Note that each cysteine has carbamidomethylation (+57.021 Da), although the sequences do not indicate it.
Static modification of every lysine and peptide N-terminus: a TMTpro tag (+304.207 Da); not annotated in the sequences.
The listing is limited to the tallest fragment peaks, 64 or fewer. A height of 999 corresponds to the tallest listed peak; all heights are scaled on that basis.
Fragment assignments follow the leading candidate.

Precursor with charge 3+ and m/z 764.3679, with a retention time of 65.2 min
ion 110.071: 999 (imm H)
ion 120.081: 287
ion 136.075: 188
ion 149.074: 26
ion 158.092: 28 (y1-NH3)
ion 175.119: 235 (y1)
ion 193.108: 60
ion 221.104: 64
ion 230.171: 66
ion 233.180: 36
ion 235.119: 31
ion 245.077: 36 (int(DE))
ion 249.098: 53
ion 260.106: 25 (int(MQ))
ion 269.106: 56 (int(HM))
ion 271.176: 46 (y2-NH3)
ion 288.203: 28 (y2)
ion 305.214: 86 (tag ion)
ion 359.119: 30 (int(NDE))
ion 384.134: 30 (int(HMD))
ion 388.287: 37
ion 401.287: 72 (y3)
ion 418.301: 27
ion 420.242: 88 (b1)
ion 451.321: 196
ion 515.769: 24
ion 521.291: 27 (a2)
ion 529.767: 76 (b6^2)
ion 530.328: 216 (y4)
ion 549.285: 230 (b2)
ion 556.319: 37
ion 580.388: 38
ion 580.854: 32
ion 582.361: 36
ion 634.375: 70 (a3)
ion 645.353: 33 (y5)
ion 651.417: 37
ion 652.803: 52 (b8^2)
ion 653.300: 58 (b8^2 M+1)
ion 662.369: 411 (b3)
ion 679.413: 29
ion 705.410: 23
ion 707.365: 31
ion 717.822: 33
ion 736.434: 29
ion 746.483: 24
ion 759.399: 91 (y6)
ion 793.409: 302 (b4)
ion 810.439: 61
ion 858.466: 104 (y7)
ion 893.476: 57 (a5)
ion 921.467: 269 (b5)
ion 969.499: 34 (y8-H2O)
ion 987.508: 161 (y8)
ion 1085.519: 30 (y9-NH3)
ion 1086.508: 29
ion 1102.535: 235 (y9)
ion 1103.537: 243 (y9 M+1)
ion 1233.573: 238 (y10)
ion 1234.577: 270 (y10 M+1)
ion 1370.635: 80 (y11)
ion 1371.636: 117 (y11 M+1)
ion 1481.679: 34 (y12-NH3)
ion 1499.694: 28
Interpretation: DELMQHMDEVNDELIR (99%)
Molecular formula: C89[13C]7H156N24[15N]2O34S2 | Monoisotopic mass: 2290.0894 Da | Matched intensity: 77% | Backbone bonds with an ion: 15 of 15 | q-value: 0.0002 | Protein match: Epidermal growth factor receptor kinase substrate 8-like protein 2 (EPS8L2, Q9H6S3) | Residues: 584-599 | Organism: Homo sapiens | Order taken from the database: none

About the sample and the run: Species: Homo sapiens. Experimental condition: material: cells. Peptides were produced with trypsin as the protease. Dissociation method: HCD.